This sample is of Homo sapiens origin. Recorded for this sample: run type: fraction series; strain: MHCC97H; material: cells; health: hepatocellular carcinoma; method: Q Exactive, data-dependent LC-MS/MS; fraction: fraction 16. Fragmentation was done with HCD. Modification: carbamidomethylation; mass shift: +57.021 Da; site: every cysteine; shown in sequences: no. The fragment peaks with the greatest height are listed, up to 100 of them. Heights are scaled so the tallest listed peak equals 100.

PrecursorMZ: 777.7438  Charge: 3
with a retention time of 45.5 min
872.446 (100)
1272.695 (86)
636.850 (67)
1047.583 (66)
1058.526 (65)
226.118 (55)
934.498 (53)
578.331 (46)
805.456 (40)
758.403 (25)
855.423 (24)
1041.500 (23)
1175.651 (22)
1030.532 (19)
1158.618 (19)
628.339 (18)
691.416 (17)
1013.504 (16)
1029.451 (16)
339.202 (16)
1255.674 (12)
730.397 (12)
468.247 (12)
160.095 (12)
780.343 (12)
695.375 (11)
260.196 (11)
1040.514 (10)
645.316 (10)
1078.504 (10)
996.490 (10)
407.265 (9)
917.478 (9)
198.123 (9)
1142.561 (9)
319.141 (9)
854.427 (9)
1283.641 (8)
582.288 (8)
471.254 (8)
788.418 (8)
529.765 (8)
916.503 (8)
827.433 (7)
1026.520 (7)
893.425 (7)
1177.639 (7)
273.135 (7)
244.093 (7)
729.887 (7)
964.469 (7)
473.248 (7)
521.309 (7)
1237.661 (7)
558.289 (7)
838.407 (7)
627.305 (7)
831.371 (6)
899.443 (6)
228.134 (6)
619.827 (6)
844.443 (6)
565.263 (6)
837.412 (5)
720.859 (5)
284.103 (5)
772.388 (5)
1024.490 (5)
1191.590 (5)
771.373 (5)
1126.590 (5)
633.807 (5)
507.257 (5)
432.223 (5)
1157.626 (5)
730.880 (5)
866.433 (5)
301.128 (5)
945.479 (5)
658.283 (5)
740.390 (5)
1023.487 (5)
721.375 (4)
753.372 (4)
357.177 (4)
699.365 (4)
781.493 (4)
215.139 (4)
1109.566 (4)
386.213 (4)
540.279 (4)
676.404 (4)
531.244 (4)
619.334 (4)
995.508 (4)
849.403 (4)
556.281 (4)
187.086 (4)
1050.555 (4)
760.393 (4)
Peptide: KVNESSLNWPQLENIGNFIK with an M+1 precursor
Probability correct: 90%
Mods: none; Monoisotopic mass: 2329.2066 Da; Explained intensity: 74%; Residues whose order the peaks leave open: K1-E4, I19-K20
Fragment ions:
260.196: y2
407.265: y3
521.309: y4
578.331: y5
691.416: y6
805.456: y7
934.498: y8
1047.583: y9
1175.651: y10
1272.695: y11
636.850: y11++
729.887: y12++
471.254: b4
558.289: b5
645.316: b6
758.403: b7
872.446: b8
1058.526: b9
529.765: b9++
1283.641: b11
917.478: y8-NH3
1157.626: y10-H2O
1158.618: y10-NH3
1255.674: y11-NH3
628.339: y11-NH3++
721.375: y12-NH3++
540.279: b5-H2O
627.305: b6-H2O
740.390: b7-H2O
855.423: b8-NH3
1040.514: b9-H2O
1041.500: b9-NH3
633.807: b11-NH3++
1030.532: a9
198.123: internal PQ-CO
226.118: internal PQ
228.134: internal LN
244.093: internal NE
273.135: internal NW-CO
301.128: internal NW
319.141: internal GNF
339.202: internal PQL
357.177: internal LEN
432.223: internal IGNF
468.247: internal PQLE
582.288: internal PQLEN
695.375: internal PQLENI